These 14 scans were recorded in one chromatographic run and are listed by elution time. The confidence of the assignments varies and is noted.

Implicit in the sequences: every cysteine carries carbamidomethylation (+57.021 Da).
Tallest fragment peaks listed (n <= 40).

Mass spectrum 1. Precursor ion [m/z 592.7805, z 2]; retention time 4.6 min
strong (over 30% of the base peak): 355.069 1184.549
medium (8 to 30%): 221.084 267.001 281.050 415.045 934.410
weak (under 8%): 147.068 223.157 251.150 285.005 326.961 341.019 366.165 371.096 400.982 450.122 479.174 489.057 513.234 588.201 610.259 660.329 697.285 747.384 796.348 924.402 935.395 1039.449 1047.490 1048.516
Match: HIDEDSVQNK
Probability correct: 90%
Identified fragments:
  223.157 a2
  251.150 b2
  697.285 b6
  796.348 b7
  924.402 b8
  934.410 y8
  1047.490 y9
  1184.549 parent

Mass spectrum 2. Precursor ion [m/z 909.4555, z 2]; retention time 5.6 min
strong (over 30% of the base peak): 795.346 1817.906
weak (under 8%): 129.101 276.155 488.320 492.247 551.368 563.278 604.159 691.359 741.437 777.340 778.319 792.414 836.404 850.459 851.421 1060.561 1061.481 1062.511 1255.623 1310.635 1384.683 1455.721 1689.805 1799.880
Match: YAKEEHREVIEASEK
Probability correct: 90%
Identified fragments:
  129.101 y1-H2O
  276.155 y2
  492.247 b4
  792.414 y13 2+
  836.404 b14 2+
  1060.561 y9
  1255.623 b10
  1384.683 b11
  1455.721 b12
  1817.906 parent

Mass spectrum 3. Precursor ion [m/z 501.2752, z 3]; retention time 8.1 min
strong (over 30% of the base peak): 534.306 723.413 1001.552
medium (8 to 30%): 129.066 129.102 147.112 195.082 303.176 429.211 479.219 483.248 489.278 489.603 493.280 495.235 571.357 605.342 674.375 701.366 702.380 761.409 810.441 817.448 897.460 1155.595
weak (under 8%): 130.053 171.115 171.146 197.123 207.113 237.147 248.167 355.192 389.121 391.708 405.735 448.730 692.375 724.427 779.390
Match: HVSPIASSPQLHTK
Probability correct: 90%
Identified fragments:
  129.102 y1-H2O
  147.112 y1
  303.176 b6 2+
  534.306 b5
  605.342 b6
  674.375 b7-H2O
  692.375 b7
  723.413 y6
  761.409 b8-H2O
  779.390 b8
  810.441 y7

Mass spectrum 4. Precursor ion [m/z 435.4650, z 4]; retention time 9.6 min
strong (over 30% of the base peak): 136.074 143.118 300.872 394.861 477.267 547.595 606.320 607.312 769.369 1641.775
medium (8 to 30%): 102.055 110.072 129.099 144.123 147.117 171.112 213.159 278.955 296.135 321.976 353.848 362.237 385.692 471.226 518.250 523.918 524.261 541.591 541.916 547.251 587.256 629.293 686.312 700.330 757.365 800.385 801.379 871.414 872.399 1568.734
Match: VASAHYGLGNYEDSKK
Probability correct: 90%
Identified fragments:
  102.055 imm E
  110.072 imm H
  136.074 imm Y
  143.118 a2
  144.123 a2 isotope
  171.112 b2
  296.135 SAH internal
  362.237 y3
  477.267 y4
  518.250 y9-H2O 2+
  547.251 y15 3+
  606.320 y5
  629.293 b6
  686.312 b7
  769.369 y6
  1568.734 y14

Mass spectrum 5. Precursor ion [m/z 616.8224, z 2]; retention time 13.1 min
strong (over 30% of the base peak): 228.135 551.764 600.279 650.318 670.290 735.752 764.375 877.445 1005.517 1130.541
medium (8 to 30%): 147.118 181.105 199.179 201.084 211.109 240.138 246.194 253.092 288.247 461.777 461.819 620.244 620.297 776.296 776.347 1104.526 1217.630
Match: LNQLNAGFNNK
Probability correct: 90%
Identified fragments:
  211.109 b2-NH3
  228.135 b2
  551.764 y10-NH3 2+
  650.318 y6
  764.375 y7
  877.445 y8
  1005.517 y9

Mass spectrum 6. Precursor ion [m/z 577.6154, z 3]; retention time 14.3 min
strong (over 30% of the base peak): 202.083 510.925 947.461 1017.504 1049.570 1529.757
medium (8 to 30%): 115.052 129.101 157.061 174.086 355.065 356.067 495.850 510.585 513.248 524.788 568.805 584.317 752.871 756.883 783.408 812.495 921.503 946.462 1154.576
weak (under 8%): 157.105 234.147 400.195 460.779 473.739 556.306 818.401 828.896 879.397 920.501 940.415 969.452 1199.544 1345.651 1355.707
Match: SNPSTNLAYEEGHALK
Probability correct: 90%
Identified fragments:
  129.101 y1-H2O
  174.086 a2
  202.083 b2
  473.739 y8 2+
  756.883 y14-NH3 2+
  783.408 y7
  946.462 y8
  1017.504 y9
  1345.651 y12
  1529.757 y14

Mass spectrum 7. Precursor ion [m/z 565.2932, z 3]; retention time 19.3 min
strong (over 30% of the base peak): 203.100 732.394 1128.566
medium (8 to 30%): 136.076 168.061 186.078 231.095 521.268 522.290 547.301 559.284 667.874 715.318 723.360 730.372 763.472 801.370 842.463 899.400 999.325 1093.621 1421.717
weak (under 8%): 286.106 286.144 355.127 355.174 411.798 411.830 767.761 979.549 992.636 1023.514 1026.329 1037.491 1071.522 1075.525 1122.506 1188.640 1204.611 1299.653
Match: TEELQNESLKVFEK
Probability correct: 90%
Identified fragments:
  203.100 a2
  231.095 b2
  522.290 y4
  547.301 y9 2+
  559.284 parent-H2O 3+
  667.874 y11 2+
  715.318 b6
  732.394 y12 2+
  763.472 y6
  979.549 y8
  1204.611 y10-NH3

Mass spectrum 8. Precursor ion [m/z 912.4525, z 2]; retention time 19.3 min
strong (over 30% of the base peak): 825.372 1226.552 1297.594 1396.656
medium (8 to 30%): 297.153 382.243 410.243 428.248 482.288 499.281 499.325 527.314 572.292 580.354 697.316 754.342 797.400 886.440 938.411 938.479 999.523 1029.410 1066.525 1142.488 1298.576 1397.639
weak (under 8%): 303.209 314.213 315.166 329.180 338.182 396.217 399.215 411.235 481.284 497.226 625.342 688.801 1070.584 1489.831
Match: VGGTIVACGAIAGYNDASK
Probability correct: 99%
Identified fragments:
  297.153 b4-H2O
  315.166 b4
  329.180 GGTI internal
  410.243 b5-H2O
  428.248 b5
  499.325 a6
  527.314 b6
  580.354 b7-H2O
  697.316 y6
  754.342 y7
  797.400 b9-H2O
  825.372 y8
  886.440 b10
  999.523 b11
  1066.525 y11
  1070.584 b12
  1226.552 y12
  1297.594 y13
  1396.656 y14

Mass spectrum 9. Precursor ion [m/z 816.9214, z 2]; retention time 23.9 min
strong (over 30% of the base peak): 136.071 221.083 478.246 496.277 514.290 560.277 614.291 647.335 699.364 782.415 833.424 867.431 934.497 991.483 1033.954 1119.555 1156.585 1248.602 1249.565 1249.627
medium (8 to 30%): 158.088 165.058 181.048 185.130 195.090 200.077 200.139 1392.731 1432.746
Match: SLALEQGTWGISNTR
Probability correct: 99%
Identified fragments:
  496.277 b5-H2O
  514.290 b5
  560.277 y10 2+
  647.335 y6
  699.364 b7
  782.415 b8-H2O
  833.424 y7
  991.483 y9
  1119.555 y10
  1156.585 b11
  1248.602 y11
  1432.746 y13

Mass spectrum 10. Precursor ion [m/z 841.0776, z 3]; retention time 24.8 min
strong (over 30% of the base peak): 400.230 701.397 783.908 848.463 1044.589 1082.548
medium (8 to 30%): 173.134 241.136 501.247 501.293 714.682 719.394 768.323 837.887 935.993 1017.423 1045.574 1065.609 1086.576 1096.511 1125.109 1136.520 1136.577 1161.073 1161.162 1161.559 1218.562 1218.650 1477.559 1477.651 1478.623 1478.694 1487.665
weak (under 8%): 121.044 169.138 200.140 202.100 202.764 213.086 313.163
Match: TVETEDGEVKEMEPVFSITPQR
Probability correct: 90%
Identified fragments:
  400.230 y3
  701.397 y6
  848.463 y7
  1044.589 y9
  1096.511 y19 2+
  1161.073 y20 2+
  1477.651 b13

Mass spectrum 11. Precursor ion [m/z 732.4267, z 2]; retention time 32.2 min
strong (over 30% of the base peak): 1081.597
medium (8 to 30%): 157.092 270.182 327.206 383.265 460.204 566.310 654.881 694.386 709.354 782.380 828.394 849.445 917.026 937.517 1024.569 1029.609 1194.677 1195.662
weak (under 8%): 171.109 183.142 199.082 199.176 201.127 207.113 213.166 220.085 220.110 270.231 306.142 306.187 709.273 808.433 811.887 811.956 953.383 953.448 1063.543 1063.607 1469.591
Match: GVLLGSLSNYLVTK
Probability correct: 90%
Identified fragments:
  270.182 b3
  383.265 b4
  1024.569 y9
  1081.597 y10
  1194.677 y11

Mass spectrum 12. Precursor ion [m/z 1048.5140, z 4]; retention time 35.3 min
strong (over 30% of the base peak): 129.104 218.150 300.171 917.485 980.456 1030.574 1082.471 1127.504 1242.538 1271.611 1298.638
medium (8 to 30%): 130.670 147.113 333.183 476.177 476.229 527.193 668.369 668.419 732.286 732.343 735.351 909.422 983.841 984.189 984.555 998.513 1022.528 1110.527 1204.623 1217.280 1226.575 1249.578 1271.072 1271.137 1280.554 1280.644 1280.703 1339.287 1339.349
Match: WLEDHDIAFDPSQTKDDLINSVKENSYLASLEAIDAK
Probability correct: 90%
Identified fragments:
  129.104 y1-H2O
  147.113 y1
  218.150 y2
  300.171 b2
  333.183 y3
  909.422 b7
  917.485 y9
  980.456 b8
  983.841 y27 3+
  1030.574 y10
  1127.504 b9
  1204.623 y22 2+
  1242.538 b10

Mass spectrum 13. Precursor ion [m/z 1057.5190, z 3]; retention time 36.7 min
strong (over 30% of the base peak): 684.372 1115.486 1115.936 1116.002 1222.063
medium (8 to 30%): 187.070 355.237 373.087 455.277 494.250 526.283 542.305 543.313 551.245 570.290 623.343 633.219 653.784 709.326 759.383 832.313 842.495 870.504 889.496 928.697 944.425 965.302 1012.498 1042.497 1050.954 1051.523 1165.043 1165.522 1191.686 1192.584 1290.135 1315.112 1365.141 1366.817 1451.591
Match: SIQLTSVLVPDMYDEMRPYVEASAEGAAK
Probability correct: 60%
Identified fragments:
  526.283 b5-NH3
  543.313 b5
  842.495 b8
  1051.523 parent-H2O 3+
  1115.486 y20 2+
  1192.584 y12
  1365.141 y25 2+

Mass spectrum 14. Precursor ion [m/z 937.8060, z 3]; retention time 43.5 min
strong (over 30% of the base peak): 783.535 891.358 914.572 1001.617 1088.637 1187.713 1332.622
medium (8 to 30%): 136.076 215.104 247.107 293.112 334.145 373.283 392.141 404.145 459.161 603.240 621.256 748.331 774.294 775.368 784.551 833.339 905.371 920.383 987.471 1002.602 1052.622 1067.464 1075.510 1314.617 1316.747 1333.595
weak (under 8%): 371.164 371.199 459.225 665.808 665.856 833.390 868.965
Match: VDVDEFGELAQEYEVSSMPTVLLLK
Probability correct: 90%
Identified fragments:
  136.076 imm Y
  215.104 b2
  373.283 y3
  783.535 y7
  868.965 y15 2+
  891.358 b8
  914.572 y8
  1001.617 y9
  1075.510 b10
  1088.637 y10
  1187.713 y11
  1314.617 b12-H2O
  1316.747 y12
  1332.622 b12

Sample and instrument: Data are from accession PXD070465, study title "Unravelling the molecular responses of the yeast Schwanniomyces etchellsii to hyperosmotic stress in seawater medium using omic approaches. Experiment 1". Sample conditions: organism: Schwanniomyces etchellsii; strain: CECT 11406; material: yeast cells. Proteolysis: trypsin. These spectra were measured on TripleTOF 6600+.